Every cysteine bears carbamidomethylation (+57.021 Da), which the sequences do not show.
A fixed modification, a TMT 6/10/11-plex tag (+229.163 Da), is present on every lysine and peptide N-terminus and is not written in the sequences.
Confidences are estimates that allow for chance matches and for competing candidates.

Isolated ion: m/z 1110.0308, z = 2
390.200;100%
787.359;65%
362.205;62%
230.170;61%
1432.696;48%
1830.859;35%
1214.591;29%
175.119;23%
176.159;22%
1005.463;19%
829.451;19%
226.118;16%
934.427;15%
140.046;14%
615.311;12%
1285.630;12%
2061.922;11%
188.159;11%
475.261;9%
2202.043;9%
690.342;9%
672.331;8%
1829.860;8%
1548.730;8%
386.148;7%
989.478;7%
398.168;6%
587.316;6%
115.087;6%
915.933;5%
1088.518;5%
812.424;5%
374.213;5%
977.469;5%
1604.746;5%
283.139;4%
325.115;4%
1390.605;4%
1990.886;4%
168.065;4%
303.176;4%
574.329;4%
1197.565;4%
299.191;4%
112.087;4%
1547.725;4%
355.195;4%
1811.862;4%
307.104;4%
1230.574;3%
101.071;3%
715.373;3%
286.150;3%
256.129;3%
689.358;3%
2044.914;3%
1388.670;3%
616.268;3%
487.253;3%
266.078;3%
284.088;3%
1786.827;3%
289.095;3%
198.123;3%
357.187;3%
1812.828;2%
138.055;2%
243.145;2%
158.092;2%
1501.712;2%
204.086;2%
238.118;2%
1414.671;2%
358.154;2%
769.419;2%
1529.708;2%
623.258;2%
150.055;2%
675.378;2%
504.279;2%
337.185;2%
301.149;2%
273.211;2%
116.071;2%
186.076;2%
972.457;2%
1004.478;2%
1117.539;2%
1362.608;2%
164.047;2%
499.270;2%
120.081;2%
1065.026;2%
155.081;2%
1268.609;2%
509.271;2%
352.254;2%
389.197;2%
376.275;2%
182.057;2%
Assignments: 175.119 [y1], 303.176 [y2], 374.213 [y3], 475.261 [y4], 574.329 [y5], 675.378 [y6], 829.451 [y8], 989.478 [y9], 1117.539 [y10], 1214.591 [y11], 1285.630 [y12], 1432.696 [y13], 1547.725 [y14], 1604.746 [y15], 1829.860 [y17], 390.200 [b1], 487.253 [b2], 615.311 [b3], 672.331 [b4], 787.359 [b5], 934.427 [b6], 1005.463 [b7], 1230.574 [b9], 1390.605 [b10], 158.092 [y1-NH3], 286.150 [y2-NH3], 357.187 [y3-NH3], 715.373 [y7-NH3], 812.424 [y8-NH3], 972.457 [y9-NH3], 1197.565 [y11-NH3], 1268.609 [y12-NH3], 1529.708 [y14-H2O], 1812.828 [y17-NH3], 362.205 [a1], 587.316 [a3], 977.469 [a7], 1362.608 [a10], 155.081 [int(PG)], 198.123 [int(PQ-CO)], 226.118 [int(PQ)], 238.118 [int(PGT-H2O)], 256.129 [int(PGT)], 283.139 [int(PQG)], 289.095 [int(QC)], 301.149 [int(TAQ)], 355.195 [int(PGTV)], 386.148 [int(PQC)], 398.168 [int(PQGN[+0.9840])], 616.268 [int(PQGN[+0.9840]FA)], 101.071 [immonium Q], 112.087 [immonium R-NH3], 120.081 [immonium F], 230.170 [cleaved tag]
Suggested sequence: CPQGN[+0.9840]FAPQCPGTVTAQR, near certain, 99%
Modified residues: deamidation on N5; Error: +0.4 ppm; Share of listed intensity explained: 75%; Bond coverage: 16 of 17; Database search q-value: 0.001; From protein: EGF-like domain-containing protein (NEMVEDRAFT_v1g24372, A7SBY7); Residues: 47-64; Organism: Nematostella vectensis; Observed mass: 2218.047 Da; Residues the ladder does not order: P11-G12

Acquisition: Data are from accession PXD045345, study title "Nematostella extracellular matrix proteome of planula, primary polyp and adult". The specimen is from Nematostella vectensis. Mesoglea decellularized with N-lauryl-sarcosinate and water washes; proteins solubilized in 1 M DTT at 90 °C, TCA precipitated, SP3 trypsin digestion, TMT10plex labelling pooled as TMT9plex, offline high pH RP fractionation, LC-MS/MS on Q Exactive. Recorded for this sample: material: decellularized mesoglea (extracellular matrix). For digestion, trypsin was used. The mass spectrometer used for acquisition was Q Exactive.